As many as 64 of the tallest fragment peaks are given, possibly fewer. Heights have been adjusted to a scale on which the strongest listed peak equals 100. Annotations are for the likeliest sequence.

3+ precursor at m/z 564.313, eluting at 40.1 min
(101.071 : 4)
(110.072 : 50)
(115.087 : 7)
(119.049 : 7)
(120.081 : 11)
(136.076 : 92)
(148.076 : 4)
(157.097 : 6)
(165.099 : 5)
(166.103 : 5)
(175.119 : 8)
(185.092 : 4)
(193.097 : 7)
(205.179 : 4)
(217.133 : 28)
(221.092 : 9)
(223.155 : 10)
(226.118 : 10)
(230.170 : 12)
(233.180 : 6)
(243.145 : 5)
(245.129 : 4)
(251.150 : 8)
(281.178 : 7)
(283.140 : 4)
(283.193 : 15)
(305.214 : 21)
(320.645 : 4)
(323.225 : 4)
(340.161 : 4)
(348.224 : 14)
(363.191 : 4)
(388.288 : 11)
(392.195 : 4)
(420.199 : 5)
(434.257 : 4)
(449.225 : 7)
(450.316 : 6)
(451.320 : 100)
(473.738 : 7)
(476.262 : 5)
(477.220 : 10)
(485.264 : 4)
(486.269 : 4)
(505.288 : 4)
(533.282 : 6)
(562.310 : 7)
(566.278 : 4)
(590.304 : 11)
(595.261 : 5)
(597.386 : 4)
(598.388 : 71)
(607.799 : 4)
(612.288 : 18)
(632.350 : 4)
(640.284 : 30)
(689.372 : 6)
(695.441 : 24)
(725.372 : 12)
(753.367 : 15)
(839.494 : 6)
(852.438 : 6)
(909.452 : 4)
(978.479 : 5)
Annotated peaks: 451.320: y1; 598.388: y2; 695.441: y3; 348.224: y3^2; 839.494: y5; 221.092: b2; 640.284: b6; 320.645: b6^2; 753.367: b7; 852.438: b8; 909.452: b9; 978.479: b10-H2O; 193.097: a2; 612.288: a6; 725.372: a7; 157.097: internal VG; 185.092: internal SP; 217.133: internal PF-CO; 223.155: internal HI-CO; 226.118: internal PQ; 245.129: internal PF; 251.150: internal HI; 283.140: internal GPQ; 340.161: internal GGPQ; 420.199: internal GPQH; 476.262: internal PQHI; 632.350: internal PQHIVG; 101.071: immonium Q; 110.072: immonium H; 120.081: immonium F; 136.076: immonium Y; 305.214: cleaved tag
Candidate peptides: {"YGGPQHIVGSPFK(+304.21)": "99%"}
Modified residues: a TMTpro tag on K13; Molecular formula: C73[13C]7H120N18[15N]2O20; Monoisotopic mass: 1689.9163 Da; Share of listed intensity explained: 75%; Source protein: Filamin-C (FLNC, Q14315); Location: 2577-2589; Protein's organism: Homo sapiens; Neutral mass: 1689.917 Da

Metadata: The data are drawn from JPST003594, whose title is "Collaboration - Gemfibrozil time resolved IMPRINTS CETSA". The sample was sourced from Homo sapiens. Sample conditions: strain: PC3; fraction: 12. The digest was prepared with trypsin. Acquisition: HCD on Q Exactive.